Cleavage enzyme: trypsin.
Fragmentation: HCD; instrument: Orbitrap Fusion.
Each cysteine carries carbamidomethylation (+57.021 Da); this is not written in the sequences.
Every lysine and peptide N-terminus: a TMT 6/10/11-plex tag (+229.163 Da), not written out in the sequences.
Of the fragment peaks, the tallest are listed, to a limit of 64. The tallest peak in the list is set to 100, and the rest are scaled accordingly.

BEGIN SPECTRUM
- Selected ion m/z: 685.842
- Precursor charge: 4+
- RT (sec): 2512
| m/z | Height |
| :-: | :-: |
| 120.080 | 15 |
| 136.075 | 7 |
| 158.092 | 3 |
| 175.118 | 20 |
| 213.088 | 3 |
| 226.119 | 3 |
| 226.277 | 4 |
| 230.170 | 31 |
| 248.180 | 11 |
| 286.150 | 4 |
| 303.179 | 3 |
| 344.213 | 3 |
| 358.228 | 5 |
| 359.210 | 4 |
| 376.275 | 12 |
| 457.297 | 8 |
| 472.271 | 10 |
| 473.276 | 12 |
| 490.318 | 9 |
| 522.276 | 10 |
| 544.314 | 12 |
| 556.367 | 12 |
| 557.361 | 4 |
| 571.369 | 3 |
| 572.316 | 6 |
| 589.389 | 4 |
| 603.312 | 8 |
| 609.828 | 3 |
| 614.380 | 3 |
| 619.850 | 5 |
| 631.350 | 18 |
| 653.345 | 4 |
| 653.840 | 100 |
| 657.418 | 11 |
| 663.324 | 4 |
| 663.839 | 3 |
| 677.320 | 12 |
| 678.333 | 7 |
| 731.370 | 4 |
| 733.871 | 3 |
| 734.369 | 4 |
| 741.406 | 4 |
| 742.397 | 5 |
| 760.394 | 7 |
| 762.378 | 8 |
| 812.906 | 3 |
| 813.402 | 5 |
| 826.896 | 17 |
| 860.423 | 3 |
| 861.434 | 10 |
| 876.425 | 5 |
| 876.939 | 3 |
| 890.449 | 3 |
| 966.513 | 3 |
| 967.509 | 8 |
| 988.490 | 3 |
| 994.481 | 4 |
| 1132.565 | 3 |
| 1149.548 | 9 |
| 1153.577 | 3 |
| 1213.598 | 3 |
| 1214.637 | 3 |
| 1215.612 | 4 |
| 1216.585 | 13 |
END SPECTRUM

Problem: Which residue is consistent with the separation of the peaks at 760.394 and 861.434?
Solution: Observed 101.040, residue mass 101.048, matched to threonine (T).

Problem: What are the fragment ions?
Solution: 158.092 -> y1-NH3; 175.118 -> y1; 230.170 -> whole tag; 286.150 -> y2-NH3; 303.179 -> y2; 344.213 -> b1; 472.271 -> b2; 473.276 -> y4; 544.314 -> y5; 603.312 -> b3; 631.350 -> y6; 677.320 -> b9++; 731.370 -> b4; 733.871 -> b10++; 734.369 -> b10++ isotope; 742.397 -> y7-H2O; 760.394 -> y7; 762.378 -> b11++; 826.896 -> b12++; 860.423 -> b5; 861.434 -> y8; 876.425 -> b13++; 876.939 -> y16++; 988.490 -> b6; 1216.585 -> b8

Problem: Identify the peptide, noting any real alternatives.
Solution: NQMQEQLDHLGEVQTESAGIQR (prob. 0.99)

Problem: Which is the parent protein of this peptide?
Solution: Pleckstrin homology domain-containing family A member 5 (PLEKHA5, Q9HAU0), residues 734 to 755.

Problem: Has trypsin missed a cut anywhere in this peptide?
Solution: No.